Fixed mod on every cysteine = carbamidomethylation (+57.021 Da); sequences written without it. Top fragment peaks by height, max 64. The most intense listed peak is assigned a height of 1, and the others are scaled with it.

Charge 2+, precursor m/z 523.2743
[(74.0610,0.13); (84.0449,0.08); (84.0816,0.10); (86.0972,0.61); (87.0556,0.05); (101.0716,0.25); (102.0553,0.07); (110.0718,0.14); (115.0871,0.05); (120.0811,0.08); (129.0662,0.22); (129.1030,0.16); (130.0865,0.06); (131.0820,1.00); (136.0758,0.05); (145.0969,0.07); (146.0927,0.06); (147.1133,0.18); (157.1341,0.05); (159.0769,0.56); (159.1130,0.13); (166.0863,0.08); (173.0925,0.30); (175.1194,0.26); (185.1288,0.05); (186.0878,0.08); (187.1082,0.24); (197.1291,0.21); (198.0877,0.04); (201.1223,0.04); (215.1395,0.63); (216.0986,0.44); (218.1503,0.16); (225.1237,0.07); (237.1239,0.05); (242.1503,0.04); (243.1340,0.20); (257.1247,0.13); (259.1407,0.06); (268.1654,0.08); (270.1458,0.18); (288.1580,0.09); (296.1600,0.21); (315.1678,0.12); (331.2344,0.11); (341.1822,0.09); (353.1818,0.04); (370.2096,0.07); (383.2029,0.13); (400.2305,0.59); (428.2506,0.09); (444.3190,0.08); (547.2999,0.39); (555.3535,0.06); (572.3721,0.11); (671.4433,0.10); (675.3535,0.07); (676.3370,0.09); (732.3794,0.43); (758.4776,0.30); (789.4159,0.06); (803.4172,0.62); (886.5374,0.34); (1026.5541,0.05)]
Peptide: ELAGQFPGAR - confident
Elemental formula: C46H72N14O14 | Precursor mass error: -1.1 ppm | Matched intensity: 43% | Source protein: Oxidoreductase (SRIMR7_11770, A0ABY3YYB3) | Residues: 40-49
Annotation:
y1 175.1194
y4 400.2305
y5 547.2999
y6 675.3535
y7 732.3794
y8 803.4172
b2 243.1340
y4-17 383.2029
b2-18 225.1237
b3-18 296.1600
b4-18 353.1818
a1 102.0553
a2 215.1395
internal LAG 242.1503
internal AGQ 257.1247
internal LAGQ 370.2096
imm(E-18) 84.0449
imm(L/I) 86.0972
imm(Q) 101.0716
imm(F) 120.0811

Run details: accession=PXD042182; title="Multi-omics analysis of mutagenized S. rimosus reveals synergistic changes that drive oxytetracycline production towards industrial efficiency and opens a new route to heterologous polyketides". The sample derives from Streptomyces rimosus subsp. rimosus. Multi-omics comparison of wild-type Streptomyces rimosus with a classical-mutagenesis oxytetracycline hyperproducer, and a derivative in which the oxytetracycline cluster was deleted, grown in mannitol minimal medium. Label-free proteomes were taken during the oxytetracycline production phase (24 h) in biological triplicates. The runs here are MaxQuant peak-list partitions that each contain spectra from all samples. Digestion protease: trypsin. Data were collected on Q Exactive HF. Fragments with a clear isotope pattern were recalculated as singly charged ions.